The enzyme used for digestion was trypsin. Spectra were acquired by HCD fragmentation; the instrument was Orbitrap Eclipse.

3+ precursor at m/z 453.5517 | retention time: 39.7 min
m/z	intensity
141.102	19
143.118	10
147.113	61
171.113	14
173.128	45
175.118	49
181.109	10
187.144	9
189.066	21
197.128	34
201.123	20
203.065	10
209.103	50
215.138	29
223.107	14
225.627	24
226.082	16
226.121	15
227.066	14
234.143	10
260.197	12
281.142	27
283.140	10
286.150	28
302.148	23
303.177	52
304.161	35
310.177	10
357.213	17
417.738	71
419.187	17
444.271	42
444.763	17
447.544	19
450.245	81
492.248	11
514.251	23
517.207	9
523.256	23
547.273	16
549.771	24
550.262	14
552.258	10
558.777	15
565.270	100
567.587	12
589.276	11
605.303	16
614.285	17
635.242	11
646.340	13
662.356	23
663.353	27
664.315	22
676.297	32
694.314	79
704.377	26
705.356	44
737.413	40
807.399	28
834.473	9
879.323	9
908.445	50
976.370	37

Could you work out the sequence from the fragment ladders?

Precursor record: m/z 453.5517 | charge 3+ | neutral mass 1357.633 Da.

Stepping through the y ions from the C-terminus, beginning from water plus a proton (19.018):
y1 175.118: +156.100 = R
y2 303.177: +128.059 = Q
y3 450.245: +147.068 = F
y4 565.270: +115.025 = D
y5 694.314: +129.044 = E
y6 807.399: +113.085 = L/I
y7 908.445: +101.046 = T
Subtracting the last y ion from MH+: 450.20 = a gap that this step does not resolve

Putting the steps together: {450.20}TLEDFQR. This is not a full sequence. Leu and Ile weigh the same, so both are written L.

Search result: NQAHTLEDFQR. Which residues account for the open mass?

450.20: NQAH, 450.198 by calculation
The whole peptide comes to 1357.637 Da, against 1357.633 measured.

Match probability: 0.99
Labelled peaks:
m/z 175.118: y1
m/z 181.109: AH-CO internal
m/z 187.144: TL-CO internal
m/z 197.128: TL-H2O internal
m/z 209.103: AH internal
m/z 215.138: TL internal
m/z 225.627: y3 2+
m/z 226.082: b2-NH3
m/z 283.140: y4 2+
m/z 286.150: a3
m/z 303.177: y2
m/z 447.544: parent-H2O 3+
m/z 450.245: y3
m/z 514.251: y8-H2O 2+
m/z 523.256: y8 2+
m/z 549.771: y9-H2O 2+
m/z 550.262: y9-NH3 2+
m/z 558.777: y9 2+
m/z 565.270: y4
m/z 614.285: y10-NH3 2+
m/z 676.297: y5-H2O
m/z 694.314: y5
m/z 807.399: y6
m/z 908.445: y7